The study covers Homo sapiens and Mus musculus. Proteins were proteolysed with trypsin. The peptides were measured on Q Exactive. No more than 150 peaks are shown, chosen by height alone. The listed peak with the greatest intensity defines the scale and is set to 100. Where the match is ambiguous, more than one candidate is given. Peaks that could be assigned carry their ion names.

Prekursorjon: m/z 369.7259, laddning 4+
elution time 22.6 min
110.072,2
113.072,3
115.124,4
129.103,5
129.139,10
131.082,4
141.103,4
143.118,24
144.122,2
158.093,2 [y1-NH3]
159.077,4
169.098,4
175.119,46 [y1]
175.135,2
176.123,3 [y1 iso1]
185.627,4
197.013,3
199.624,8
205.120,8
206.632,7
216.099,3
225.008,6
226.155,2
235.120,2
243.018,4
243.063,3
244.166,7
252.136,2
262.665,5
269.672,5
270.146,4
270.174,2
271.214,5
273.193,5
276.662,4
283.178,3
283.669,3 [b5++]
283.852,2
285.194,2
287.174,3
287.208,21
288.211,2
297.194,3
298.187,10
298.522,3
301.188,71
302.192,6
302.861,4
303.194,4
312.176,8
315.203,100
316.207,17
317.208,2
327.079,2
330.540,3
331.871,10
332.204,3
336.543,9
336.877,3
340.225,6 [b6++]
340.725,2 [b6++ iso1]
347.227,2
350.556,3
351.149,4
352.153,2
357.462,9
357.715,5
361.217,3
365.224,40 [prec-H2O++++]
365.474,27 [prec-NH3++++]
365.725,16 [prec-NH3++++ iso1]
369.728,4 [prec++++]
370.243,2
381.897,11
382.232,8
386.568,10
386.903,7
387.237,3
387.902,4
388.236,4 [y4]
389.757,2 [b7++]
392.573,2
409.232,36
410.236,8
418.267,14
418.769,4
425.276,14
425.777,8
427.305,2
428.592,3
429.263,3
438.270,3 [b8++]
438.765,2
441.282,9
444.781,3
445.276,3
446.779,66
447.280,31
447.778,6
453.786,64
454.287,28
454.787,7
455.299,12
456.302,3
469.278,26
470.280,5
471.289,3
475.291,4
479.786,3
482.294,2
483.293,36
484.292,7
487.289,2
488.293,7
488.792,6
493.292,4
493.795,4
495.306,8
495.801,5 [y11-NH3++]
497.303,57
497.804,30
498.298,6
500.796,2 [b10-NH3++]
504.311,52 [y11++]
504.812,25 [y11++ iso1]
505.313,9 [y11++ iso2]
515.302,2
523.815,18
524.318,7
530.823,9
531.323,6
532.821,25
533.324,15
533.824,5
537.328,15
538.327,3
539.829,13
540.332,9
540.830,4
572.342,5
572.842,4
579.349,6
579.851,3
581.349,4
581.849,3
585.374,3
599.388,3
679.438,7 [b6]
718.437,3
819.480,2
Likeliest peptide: QRALPLVPAAAAAAR (0.40)